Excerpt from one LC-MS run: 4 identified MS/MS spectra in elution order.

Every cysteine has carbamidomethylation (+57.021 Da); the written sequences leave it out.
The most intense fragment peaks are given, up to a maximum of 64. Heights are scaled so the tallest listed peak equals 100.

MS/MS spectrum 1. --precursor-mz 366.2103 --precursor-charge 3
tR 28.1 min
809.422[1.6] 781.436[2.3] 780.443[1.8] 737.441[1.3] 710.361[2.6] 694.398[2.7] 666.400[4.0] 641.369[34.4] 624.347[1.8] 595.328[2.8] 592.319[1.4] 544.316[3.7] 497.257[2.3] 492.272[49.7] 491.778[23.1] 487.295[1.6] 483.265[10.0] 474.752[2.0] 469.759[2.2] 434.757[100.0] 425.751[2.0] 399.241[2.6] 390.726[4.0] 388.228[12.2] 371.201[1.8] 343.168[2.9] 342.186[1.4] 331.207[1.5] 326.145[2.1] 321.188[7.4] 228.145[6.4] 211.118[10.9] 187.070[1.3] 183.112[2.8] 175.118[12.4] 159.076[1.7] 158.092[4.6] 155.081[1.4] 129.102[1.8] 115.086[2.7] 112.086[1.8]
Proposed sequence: LN(deam)ARPGVGGVR, 99%
Modified residues: deamidation on N2
Precursor neutral mass: 1095.609 Da
Identified fragments: Imm-R-NH3 = 112.086; int(PG) = 155.081; y1-NH3 = 158.092; int(N(deam)A-CO) = 159.076; y1 = 175.118; int(N(deam)A) = 187.070; int(AR) = 228.145; y7 2+ = 321.188; y3 = 331.207; int(N(deam)AR) = 343.168; y4-NH3 = 371.201; y4 = 388.228; y8-NH3 2+ = 390.726; y8 2+ = 399.241; y9 2+ = 434.757; y5 = 487.295; y10 2+ = 492.272; y6 = 544.316; b6-H2O = 592.319; y7-NH3 = 624.347; y7 = 641.369; y8-NH3 = 780.443

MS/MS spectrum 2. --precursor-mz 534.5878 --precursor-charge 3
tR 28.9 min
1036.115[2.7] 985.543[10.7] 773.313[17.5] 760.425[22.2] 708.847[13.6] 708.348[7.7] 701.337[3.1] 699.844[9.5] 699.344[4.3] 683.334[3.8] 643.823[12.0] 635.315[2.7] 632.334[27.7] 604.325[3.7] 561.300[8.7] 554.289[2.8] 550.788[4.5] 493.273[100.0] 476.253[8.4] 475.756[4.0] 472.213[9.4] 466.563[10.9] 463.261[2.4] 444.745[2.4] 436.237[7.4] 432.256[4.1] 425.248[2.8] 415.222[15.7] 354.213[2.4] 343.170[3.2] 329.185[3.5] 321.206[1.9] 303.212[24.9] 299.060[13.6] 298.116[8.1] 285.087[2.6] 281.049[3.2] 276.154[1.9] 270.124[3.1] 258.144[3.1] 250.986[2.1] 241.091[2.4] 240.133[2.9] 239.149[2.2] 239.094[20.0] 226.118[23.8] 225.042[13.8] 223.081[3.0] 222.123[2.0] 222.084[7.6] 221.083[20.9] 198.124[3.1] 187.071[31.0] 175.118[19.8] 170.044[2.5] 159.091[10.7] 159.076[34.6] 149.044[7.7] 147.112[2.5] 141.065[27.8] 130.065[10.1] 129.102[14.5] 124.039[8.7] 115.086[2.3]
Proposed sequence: GEEWDPQKAEEKR, 99%
Modified residues: none
Precursor neutral mass: 1600.742 Da
Identified fragments: a2 = 159.076; Imm-W = 159.091; y1 = 175.118; b2 = 187.071; int(PQ-CO) = 198.124; int(PQ) = 226.118; int(EK-H2O) = 240.133; int(EK) = 258.144; y2 = 303.212; int(PQK) = 354.213; int(PQKA) = 425.248; y3 = 432.256; y7-NH3 2+ = 436.237; y7 2+ = 444.745; y8 2+ = 493.273; y9 2+ = 550.788; int(PQKAE) = 554.289; y4 = 561.300; y5 = 632.334; y10-NH3 2+ = 635.315; y10 2+ = 643.823; int(PQKAEE) = 683.334; y11-H2O 2+ = 699.344; y11 2+ = 708.348; y6 = 760.425; y8 = 985.543

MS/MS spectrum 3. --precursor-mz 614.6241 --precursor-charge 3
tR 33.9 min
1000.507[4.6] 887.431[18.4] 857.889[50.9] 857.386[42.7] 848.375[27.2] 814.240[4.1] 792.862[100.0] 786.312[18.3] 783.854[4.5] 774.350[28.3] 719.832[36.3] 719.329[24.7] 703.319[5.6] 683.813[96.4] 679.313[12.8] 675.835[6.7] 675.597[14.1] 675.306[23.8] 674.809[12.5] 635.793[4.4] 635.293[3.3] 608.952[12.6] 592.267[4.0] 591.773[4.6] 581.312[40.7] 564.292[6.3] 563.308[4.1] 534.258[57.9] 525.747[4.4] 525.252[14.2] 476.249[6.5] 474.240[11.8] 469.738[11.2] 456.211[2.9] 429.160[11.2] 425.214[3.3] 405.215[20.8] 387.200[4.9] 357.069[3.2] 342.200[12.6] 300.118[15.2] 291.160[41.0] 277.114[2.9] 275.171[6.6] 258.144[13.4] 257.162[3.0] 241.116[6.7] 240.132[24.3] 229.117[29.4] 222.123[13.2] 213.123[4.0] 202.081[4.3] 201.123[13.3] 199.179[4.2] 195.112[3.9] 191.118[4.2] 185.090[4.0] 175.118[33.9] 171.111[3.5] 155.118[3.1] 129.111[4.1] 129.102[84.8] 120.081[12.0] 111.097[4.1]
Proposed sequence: KEFAPSDEELDSYRR, 99%
Modified residues: none
Precursor neutral mass: 1840.850 Da
Identified fragments: Imm-F = 120.081; y1 = 175.118; int(PS) = 185.090; int(LD-CO) = 201.123; int(LD) = 229.117; b2-H2O = 240.132; b2-NH3 = 241.116; b2 = 258.144; y4 2+ = 291.160; int(PSD) = 300.118; b3-H2O = 387.200; b3 = 405.215; int(PSDE) = 429.160; y7 2+ = 469.738; b4 = 476.249; y8-H2O 2+ = 525.252; y8-NH3 2+ = 525.747; y8 2+ = 534.258; y4-H2O = 563.308; y4-NH3 = 564.292; y4 = 581.312; y9 2+ = 591.773; p-NH3 3+ = 608.952; y10 2+ = 635.293; y10 2+ isotope = 635.793; b12 2+ = 674.809; y11-NH3 2+ = 675.306; y5-NH3 = 679.313; y11 2+ = 683.813; y12 2+ = 719.329; y12 2+ isotope = 719.832; y13-H2O 2+ = 783.854; y13 2+ = 792.862; y14-H2O 2+ = 848.375; y14 2+ = 857.386; y14 2+ isotope = 857.889

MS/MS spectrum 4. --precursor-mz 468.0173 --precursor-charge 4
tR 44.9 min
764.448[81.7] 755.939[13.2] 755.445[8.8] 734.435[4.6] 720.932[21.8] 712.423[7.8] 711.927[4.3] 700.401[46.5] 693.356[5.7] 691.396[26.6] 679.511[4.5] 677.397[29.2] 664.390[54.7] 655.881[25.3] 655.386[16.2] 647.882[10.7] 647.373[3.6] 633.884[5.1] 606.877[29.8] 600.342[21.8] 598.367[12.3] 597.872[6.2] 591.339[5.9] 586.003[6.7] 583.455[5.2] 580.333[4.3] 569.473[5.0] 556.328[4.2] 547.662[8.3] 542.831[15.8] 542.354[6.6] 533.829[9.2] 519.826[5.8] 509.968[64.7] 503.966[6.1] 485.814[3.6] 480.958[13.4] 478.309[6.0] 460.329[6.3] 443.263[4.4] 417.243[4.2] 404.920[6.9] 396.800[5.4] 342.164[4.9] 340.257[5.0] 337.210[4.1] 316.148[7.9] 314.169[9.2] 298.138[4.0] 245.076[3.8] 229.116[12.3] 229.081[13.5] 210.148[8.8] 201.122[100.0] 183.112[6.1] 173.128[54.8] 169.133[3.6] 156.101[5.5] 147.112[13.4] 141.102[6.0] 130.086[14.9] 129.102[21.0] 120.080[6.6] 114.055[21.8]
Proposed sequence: (ac)-ADISLDELIRKRGAAAK, 99%
Modified residues: acetylation on the N-terminus
Precursor neutral mass: 1868.040 Da
Identified fragments: b1 = 114.055; y1-H2O = 129.102; y1-NH3 = 130.086; y1 = 147.112; y2-NH3 = 201.122; b2 = 229.081; int(DI) = 229.116; int(DE) = 245.076; int(DIS-H2O) = 298.138; a3 = 314.169; int(DIS) = 316.148; b3 = 342.164; y11 3+ = 404.920; y5 = 417.243; y12 3+ = 443.263; y13 3+ = 480.958; y9 2+ = 485.814; y14 3+ = 509.968; y10 2+ = 542.354; y15 3+ = 547.662; y16 3+ = 586.003; y11-H2O 2+ = 597.872; y11-NH3 2+ = 598.367; y11 2+ = 606.877; y12-H2O 2+ = 655.386; y12-NH3 2+ = 655.881; y12 2+ = 664.390; y13-H2O 2+ = 711.927; y13-NH3 2+ = 712.423; y13 2+ = 720.932; y14-H2O 2+ = 755.445; y14-NH3 2+ = 755.939; y14 2+ = 764.448

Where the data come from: The material is from Homo sapiens. Enzymatic digestion was performed using trypsin. Dissociation method: HCD.